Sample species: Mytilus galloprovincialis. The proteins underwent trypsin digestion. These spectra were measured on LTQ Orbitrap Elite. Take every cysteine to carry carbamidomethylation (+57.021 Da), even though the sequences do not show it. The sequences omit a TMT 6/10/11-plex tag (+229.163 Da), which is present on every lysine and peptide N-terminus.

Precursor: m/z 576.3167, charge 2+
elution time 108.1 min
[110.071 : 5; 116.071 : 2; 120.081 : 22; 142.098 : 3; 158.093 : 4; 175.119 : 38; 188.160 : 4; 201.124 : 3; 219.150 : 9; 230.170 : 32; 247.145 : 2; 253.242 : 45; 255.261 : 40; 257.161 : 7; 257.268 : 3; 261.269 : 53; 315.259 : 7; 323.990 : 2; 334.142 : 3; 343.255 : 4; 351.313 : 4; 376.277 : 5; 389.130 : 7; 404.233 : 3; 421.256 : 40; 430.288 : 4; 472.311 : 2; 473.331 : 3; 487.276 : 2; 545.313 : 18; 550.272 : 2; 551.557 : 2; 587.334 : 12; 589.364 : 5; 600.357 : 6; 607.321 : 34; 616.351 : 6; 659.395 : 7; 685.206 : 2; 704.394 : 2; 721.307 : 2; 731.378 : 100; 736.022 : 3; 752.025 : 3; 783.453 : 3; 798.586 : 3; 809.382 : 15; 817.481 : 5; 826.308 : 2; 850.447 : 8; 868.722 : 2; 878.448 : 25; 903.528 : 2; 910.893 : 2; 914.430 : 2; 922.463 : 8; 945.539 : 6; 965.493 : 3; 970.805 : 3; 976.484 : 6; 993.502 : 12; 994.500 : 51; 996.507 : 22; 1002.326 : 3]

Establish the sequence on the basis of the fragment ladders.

The 2+ precursor ion, m/z 576.3167, has neutral mass 1150.619 Da.

y ladder from the C-terminus, baseline water + proton = 19.018:
y1 175.119: +156.101 = R
y3 421.256: +246.137 = a gap, perhaps F + V
y(n) 607.321: +186.065 = a gap, perhaps W, or A + D, or E + G
y(n) 809.382: +202.061 = a gap, perhaps A + M, or D + S
Gap from the last y ion to MH+: 342.24 = L/I with the terminal +229.16

Starting from a proton (1.007), the b series reads from the N-terminus:
b1 343.255: +342.248 = L/I with the terminal +229.16
b2 430.288: +87.033 = S
b3 545.313: +115.025 = D
b4 616.351: +71.038 = A
b5 731.378: +115.027 = D
b6 878.448: +147.070 = F
From the final b ion to the full peptide (MH+, water subtracted): 255.17 = a gap, perhaps R + V

The complement of y 175.119 lies 99.07 from b 878.448: V

LSDADFVR, calculated mass 1150.619 Da, is the peptide that was matched. Caveat: nothing in these steps tells L from I.

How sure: confident, 99%
Peak identities:
| m/z | ion |
|---|---|
| 120.08 | imm(F) |
| 158.09 | y1-NH3 |
| 175.12 | y1 |
| 219.15 | int. FV-CO |
| 230.17 | whole tag |
| 247.15 | int. FV |
| 257.16 | y2-NH3 |
| 315.26 | a1 |
| 334.14 | int. ADF |
| 343.26 | b1 |
| 389.13 | int. SDAD |
| 404.23 | y3-NH3 |
| 421.26 | y3 |
| 430.29 | b2 |
| 545.31 | b3 |
| 607.32 | y5 |
| 616.35 | b4 |
| 731.38 | b5 |
| 809.38 | y7 |
| 850.45 | a6 |
| 878.45 | b6 |